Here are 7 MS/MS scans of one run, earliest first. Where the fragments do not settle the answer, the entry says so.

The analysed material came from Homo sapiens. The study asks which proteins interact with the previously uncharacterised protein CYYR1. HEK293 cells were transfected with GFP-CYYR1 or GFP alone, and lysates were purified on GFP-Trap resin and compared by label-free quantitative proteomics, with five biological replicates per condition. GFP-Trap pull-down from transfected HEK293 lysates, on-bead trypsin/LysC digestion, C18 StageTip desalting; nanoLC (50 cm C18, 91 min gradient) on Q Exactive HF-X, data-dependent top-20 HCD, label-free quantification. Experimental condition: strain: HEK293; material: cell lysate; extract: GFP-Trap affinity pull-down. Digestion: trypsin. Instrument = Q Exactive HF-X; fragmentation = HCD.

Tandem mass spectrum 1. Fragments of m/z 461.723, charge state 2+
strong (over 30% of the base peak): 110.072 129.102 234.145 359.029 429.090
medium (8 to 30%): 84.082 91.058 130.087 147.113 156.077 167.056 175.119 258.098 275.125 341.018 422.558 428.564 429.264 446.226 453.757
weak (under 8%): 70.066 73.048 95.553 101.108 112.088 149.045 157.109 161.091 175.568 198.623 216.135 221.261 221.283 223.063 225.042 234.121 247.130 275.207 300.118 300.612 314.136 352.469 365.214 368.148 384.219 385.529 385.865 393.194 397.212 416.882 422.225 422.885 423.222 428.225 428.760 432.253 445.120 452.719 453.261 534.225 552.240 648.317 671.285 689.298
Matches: no peptide assigned

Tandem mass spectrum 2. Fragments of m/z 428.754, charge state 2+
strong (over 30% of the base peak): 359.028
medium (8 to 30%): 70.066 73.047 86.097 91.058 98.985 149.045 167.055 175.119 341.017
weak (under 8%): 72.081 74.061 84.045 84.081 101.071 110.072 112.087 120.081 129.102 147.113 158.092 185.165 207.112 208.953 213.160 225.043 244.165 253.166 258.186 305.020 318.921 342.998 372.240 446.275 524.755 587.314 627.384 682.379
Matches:
#1 LRISPDR, probability 35%
Explained peaks: 70.066 (imm P), 86.097 (imm L/I), 112.087 (imm R-NH3), 158.092 (y1-NH3), 175.119 (y1), 253.166 (b2-NH3), 587.314 (y5), 682.379 (b6)

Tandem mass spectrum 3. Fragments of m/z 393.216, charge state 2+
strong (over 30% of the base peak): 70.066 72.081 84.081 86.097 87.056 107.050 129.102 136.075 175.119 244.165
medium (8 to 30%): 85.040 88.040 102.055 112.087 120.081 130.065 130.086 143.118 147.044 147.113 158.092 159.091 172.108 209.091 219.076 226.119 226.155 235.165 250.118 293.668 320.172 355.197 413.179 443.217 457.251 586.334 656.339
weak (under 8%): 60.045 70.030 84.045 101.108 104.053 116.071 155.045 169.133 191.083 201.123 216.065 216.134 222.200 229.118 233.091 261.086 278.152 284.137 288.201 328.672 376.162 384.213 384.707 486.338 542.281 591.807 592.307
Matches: unidentified

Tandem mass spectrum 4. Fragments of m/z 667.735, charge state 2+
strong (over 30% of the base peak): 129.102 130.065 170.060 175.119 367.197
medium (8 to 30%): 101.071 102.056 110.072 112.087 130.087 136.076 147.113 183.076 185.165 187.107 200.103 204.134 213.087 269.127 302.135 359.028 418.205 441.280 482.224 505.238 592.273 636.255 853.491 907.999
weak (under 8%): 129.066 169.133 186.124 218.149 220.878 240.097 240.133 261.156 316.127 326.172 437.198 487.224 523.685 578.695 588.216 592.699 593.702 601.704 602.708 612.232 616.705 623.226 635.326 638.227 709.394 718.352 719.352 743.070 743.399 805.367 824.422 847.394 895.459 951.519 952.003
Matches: no peptide assigned
Several fragments fit a peptide of similar m/z: M[+15.9949]VRESVEQQADSFKATR (3+), giving 175.119 (y1), 709.394 (y6), 718.352 (b6), 824.422 (y7), 847.394 (b7), 895.459 (y8)

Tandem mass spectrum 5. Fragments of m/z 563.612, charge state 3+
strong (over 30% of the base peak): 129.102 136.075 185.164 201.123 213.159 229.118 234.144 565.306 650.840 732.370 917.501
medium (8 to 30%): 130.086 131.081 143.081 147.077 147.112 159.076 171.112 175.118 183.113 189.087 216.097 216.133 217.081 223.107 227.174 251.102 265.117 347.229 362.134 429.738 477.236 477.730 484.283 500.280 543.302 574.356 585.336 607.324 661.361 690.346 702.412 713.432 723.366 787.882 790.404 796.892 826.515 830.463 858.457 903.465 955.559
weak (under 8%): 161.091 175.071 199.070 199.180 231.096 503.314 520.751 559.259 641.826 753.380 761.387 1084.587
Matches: unknown

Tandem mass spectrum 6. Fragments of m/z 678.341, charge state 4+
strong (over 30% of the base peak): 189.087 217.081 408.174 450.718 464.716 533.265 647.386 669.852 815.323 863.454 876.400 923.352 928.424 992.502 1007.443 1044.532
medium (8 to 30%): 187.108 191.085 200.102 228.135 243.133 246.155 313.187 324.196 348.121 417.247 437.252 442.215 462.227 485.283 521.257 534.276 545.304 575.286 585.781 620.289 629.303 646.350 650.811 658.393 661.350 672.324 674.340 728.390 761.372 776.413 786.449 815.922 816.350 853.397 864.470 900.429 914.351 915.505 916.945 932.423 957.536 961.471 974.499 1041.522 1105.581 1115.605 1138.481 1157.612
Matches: no reliable match
Several fragments fit a peptide of similar m/z: SEMMDDLATDAR (2+), giving 217.081 (b2), 246.155 (y2), 348.121 (b3), 462.227 (y4), 533.265 (y5), 646.350 (y6), 876.400 (y8), 1007.443 (y9), 1138.481 (y10)

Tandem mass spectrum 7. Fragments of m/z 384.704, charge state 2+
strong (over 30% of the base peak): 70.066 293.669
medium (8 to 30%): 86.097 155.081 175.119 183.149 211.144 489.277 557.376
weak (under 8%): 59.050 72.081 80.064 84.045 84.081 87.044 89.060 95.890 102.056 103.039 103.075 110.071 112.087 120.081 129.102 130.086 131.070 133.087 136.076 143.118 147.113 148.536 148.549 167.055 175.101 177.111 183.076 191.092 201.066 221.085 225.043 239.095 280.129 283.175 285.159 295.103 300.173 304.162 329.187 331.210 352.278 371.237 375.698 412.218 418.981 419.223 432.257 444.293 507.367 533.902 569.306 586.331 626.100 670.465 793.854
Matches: no confident match